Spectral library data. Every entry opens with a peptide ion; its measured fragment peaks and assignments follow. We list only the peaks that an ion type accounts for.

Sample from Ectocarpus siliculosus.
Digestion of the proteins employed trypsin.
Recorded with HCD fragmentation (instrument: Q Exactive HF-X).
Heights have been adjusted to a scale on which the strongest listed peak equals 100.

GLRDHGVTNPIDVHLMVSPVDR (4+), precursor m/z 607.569
175.119: 33 y1
216.098: 14 internal TN
237.135: 16 internal VH
318.664: 82 b6^2
326.171: 35 internal PID
368.198: 45 b7^2
409.717: 27 b8-18^2
466.738: 20 b9-18^2
467.229: 100 b9-17^2
475.743: 36 b9^2
486.270: 28 y4
504.595: 13 b14^3
527.273: 17 y9^2
562.298: 15 internal PIDVH
573.299: 47 y5
576.815: 13 y10^2
579.299: 19 b5
629.814: 15 b12-17^2
636.321: 37 b6
638.325: 44 b12^2
672.368: 49 y6
687.857: 13 b13^2
707.396: 15 a7
735.390: 24 b7
739.396: 56 y13^2
803.406: 89 y7
916.490: 69 y8
933.448: 33 b9-17
950.477: 26 b9
1053.549: 29 y9
Assignment confidence: firm, 99%

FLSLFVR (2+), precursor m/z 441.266
72.082: 4 immonium V
86.097: 39 immonium L/I
120.081: 100 immonium F
175.119: 14 y1
233.165: 58 a2
243.146: 9 b2-18
257.160: 4 y2-17
261.160: 11 b2
348.193: 5 b3
421.255: 9 y3
534.339: 7 y4
621.372: 49 y5
734.452: 4 y6
Assignment confidence: firm, 98%

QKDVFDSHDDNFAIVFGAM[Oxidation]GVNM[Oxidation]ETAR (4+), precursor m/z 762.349
213.160: 13 internal IV
240.132: 12 b2-17
276.133: 16 internal FGA
304.164: 12 internal VFG
347.205: 18 y3
476.246: 16 y4
520.726: 18 y9^2
623.278: 19 y5
651.268: 12 b11^2
658.294: 13 y12^2
673.325: 43 y6-64
716.297: 24 b12-17^2
724.806: 25 b12^2
737.323: 95 y6
751.318: 45 b13-18^2
751.817: 57 b13-17^2
760.323: 100 b13^2
807.860: 31 b14-18^2
808.356: 44 b14-17^2
816.866: 87 b14^2
829.416: 47 y8-64
836.388: 21 y7
857.396: 18 b15-18^2
866.400: 41 b15^2
893.413: 85 y8
940.413: 14 b8-17
959.441: 12 b17-18^2
968.449: 18 b17^2
976.448: 23 y9-64
1040.451: 29 y9
1104.507: 25 y11-64
1168.507: 24 y11
1251.575: 15 y12-64
1315.574: 14 y12
Assignment confidence: firm, 99%

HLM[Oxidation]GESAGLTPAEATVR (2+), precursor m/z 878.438
175.119: 25 y1
223.156: 62 a2
251.150: 100 b2
380.175: 16 b3-18
398.187: 9 b3
446.271: 14 y4
584.250: 17 b5
742.328: 8 b7
743.411: 33 y7
844.455: 22 y8
846.440: 84 parent-64^2
869.437: 29 parent-18^2
869.928: 44 parent-17^2
912.427: 8 b9
1013.467: 12 b10
1014.560: 32 y10
1085.588: 13 y11
1172.627: 26 y12
1301.680: 9 y13
1358.695: 30 y14
1441.731: 37 y15-64
1505.727: 31 y15
Assignment confidence: firm, 99%